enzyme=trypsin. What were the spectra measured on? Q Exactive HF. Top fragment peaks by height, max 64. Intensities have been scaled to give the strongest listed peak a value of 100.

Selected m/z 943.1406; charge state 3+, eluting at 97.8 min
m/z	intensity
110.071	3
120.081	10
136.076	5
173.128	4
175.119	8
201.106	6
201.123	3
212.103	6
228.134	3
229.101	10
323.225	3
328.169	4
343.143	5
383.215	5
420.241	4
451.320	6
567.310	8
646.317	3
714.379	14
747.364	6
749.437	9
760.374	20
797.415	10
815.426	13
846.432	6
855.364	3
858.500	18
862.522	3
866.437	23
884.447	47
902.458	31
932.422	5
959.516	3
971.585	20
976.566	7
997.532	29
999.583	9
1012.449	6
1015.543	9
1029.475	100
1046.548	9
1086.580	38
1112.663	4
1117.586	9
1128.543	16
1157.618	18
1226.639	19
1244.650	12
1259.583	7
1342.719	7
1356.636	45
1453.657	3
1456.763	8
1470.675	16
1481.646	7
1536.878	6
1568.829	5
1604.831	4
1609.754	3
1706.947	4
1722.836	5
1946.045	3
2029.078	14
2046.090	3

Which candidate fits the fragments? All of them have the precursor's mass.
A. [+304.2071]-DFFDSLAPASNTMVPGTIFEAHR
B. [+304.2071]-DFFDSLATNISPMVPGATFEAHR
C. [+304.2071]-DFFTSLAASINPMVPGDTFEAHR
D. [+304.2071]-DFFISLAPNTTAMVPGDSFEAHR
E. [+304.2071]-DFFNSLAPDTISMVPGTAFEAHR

Option C, [+304.2071]-DFFTSLAASINPMVPGDTFEAHR. A count of matched b and y ions gives 5 for A, 6 for B, 19 for C, 5 for D and 5 for E.

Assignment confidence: 0.99
Annotated peaks: 175.119: y1; 383.215: y3; 760.374: y6; 932.422: y8; 1029.475: y9; 1128.543: y10; 1259.583: y11; 1356.636: y12; 1470.675: y13; 420.241: b1; 567.310: b2; 714.379: b3; 815.426: b4; 902.458: b5; 1015.543: b6; 1086.580: b7; 1157.618: b8; 1244.650: b9; 1568.829: b12; 1012.449: y9-NH3; 1453.657: y13-NH3; 797.415: b4-H2O; 884.447: b5-H2O; 997.532: b6-H2O; 1226.639: b9-H2O; 173.128: int(SL-CO); 201.106: int(PM-CO); 201.123: int(SL); 212.103: int(NP); 228.134: int(IN); 229.101: int(PM); 328.169: int(PMV); 343.143: int(NPM); 110.071: imm(H); 120.081: imm(F)